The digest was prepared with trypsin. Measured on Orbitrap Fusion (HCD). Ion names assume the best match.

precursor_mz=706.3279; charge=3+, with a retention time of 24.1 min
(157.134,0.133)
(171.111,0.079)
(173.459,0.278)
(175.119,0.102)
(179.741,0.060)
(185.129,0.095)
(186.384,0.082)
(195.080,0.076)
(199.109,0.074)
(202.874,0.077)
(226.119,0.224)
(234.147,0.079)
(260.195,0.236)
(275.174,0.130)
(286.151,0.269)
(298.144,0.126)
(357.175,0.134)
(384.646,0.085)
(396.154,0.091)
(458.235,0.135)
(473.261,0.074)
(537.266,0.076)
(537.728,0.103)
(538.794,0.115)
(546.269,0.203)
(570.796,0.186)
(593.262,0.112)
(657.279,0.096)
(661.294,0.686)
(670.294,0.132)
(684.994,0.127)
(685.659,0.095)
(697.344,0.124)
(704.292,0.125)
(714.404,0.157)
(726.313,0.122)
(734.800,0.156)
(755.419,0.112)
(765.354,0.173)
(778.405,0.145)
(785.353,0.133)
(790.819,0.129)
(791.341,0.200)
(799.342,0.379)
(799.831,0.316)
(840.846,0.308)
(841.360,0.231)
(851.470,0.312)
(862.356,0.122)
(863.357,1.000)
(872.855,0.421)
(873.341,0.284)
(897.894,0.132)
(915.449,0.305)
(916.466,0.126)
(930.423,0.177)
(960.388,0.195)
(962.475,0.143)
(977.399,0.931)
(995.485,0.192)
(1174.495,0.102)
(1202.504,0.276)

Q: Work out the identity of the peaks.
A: y2 (260.20), y6 (778.41), y7 (915.45), y7++ (458.24), y9++ (570.80), b2 (286.15), b4 (546.27), b5 (661.29), b7 (863.36), b8 (977.40), b9++ (537.73), b10 (1202.50), b11++ (670.29), b12++ (734.80), b13++ (799.34), b14++ (872.86), y6-CH4SO (714.40), y9-CH4SO++ (538.79), b8-NH3 (960.39), b13-NH3++ (790.82), prec-CH4SO+++ (684.99), internal PQ (226.12), internal HEE (396.15)

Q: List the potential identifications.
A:
  REPYDSDNPQHEEM[+15.9949]LLK: secure, 99%

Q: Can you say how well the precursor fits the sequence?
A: Taking 706.3250 as the calculated m/z, the error equals +4.1 ppm.

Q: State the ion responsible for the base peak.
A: Assignment for m/z 863.357: b7, i.e. the first 7 residues (REPYDSD), charge 1+.